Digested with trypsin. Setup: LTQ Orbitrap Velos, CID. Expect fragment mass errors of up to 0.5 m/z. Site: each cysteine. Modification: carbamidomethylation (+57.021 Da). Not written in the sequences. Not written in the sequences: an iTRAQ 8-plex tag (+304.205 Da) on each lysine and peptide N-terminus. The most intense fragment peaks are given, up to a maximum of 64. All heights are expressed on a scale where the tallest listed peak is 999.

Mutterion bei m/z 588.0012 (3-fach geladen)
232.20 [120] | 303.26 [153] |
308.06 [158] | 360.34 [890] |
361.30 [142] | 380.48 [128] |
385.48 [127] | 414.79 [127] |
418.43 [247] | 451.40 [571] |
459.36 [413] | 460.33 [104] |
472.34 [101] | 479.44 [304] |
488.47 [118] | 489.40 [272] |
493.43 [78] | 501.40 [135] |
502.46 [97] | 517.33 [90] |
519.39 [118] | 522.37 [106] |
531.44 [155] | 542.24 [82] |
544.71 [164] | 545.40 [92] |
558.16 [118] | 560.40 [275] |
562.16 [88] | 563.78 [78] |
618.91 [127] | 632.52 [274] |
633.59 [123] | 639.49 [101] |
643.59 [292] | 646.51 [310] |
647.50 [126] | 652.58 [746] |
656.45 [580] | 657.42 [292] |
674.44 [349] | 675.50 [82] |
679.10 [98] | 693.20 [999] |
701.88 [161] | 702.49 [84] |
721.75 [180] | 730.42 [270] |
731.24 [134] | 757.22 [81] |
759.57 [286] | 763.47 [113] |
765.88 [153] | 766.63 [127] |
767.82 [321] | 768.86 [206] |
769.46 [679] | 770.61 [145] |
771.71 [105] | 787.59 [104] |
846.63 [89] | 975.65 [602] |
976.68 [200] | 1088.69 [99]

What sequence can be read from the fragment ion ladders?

In neutral form, the 3+ precursor at m/z 588.0012 has a mass of 1760.982 Da.

With water plus a proton (19.018) as the starting point, the y ladder from the C-terminus reads:
y2 232.20: +213.18 = possibly G + R, or N + V
y3 303.26: +71.06 = A
y4 360.34: +57.08 = G
y5 459.36: +99.02 = V
y6 560.40: +101.04 = T
y7 674.44: +114.04 = N
y8 787.59: +113.15 = L/I
From the end of the y ladder to the whole peptide (MH+): 974.40 = an unread stretch

b ions: N-terminus first, starting mass one proton (1.007):
b1 418.43: +417.42 = L/I with the terminal +304.21
b2 531.44: +113.01 = L/I
b3 646.51: +115.07 = D
b4 759.57: +113.06 = L/I
b5 846.63: +87.06 = S
b6 975.65: +129.02 = E
b7 1088.69: +113.04 = L/I

Result: LLDLSELNTVGA(213.18 Da), incomplete where a mass is shown. Each L may be isoleucine.

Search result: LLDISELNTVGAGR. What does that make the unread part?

213.18: GR, 213.123 by calculation
The whole peptide comes to 1760.994 Da, against 1760.982 measured.

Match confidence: 99%
Fragment ions: 693.20: b10-18^2+ | 360.34: y4 | 652.58: b9^2+ | 975.65: b6 | 459.36: y5 | 674.44: y7 | 646.51: b3 | 643.59: b9-18^2+ | 759.57: b4 | 560.40: y6 | 730.42: b11^2+ | 418.43: b1 | 976.68: b6 isotope | 531.44: b2 | 303.26: y3 | 361.30: y4 isotope | 647.50: b3 isotope | 232.20: y2 | 460.33: y5 isotope | 787.59: y8 | 1088.69: b7 | 846.63: b5 | 675.50: y7 isotope | 493.43: y10-18^2+